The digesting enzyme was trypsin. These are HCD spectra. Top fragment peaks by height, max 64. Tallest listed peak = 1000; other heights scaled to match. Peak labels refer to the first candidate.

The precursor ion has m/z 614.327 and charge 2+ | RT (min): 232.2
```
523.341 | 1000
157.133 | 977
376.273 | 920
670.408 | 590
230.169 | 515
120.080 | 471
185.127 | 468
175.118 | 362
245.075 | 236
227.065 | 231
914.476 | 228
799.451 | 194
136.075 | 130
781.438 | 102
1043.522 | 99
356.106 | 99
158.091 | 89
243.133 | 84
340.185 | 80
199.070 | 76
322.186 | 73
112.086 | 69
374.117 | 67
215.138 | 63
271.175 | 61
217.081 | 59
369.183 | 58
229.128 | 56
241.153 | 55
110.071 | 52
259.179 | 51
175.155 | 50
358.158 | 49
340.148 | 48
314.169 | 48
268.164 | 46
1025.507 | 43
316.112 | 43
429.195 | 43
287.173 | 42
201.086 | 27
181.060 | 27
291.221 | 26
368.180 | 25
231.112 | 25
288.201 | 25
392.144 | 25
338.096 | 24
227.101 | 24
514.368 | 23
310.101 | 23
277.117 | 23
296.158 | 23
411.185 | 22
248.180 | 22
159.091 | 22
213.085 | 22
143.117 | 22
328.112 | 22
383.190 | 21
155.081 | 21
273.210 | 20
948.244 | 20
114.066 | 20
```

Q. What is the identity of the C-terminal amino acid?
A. K = lysine.

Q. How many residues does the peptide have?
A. 8 amino acid residues.

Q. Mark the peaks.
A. 120.080: imm(F) | 157.133: a2 | 185.127: b2 | 215.138: int(LE-CO) | 217.081: int(ED-CO) | 227.065: int(ED-H2O) | 230.169: whole tag | 243.133: int(LE) | 245.075: int(ED) | 277.117: int(EF) | 296.158: b3-H2O | 314.169: b3 | 340.148: int(LED-H2O) | 356.106: int(EDE-H2O) | 358.158: int(LED) | 374.117: int(EDE) | 376.273: y1 | 392.144: int(DEF) | 411.185: b4-H2O | 429.195: b4 | 523.341: y2 | 670.408: y3 | 781.438: y4-H2O | 799.451: y4 | 914.476: y5 | 1025.507: y6-H2O | 1043.522: y6

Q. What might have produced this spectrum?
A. {"ALEDEFFK[+229.1629]": "near certain, 99%"}